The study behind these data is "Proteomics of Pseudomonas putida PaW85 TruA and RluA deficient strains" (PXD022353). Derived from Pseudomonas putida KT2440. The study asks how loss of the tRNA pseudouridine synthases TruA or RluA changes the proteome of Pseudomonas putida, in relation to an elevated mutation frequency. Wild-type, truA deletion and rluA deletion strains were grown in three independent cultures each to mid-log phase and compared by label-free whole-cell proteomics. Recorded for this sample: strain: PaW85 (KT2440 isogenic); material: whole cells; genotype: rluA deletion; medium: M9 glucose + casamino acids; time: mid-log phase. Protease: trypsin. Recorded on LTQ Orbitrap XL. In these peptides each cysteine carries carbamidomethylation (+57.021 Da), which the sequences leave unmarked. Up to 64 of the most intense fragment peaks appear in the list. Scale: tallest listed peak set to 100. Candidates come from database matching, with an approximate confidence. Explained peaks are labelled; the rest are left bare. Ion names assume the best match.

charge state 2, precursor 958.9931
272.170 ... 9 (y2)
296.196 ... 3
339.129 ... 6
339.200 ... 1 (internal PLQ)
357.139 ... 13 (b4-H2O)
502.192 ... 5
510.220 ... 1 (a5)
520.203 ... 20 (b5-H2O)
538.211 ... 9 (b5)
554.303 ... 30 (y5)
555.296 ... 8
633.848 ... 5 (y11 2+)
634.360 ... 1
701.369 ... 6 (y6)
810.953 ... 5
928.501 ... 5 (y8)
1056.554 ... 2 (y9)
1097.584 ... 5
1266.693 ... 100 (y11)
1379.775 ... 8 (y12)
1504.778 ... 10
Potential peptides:
  DASTYIPLQNLFPGQPR (prob. 0.90)
Modifications: none; Calculated mass: 1915.9792 Da; Precursor mass error: -3.9 ppm; Share of listed intensity explained: 83%; Bonds covered: 7 of 16; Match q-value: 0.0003; From protein: 2-oxoglutarate dehydrogenase E1 component (sucA, Q88FA9); Protein's organism: Pseudomonas putida; Neutral mass: 1915.972 Da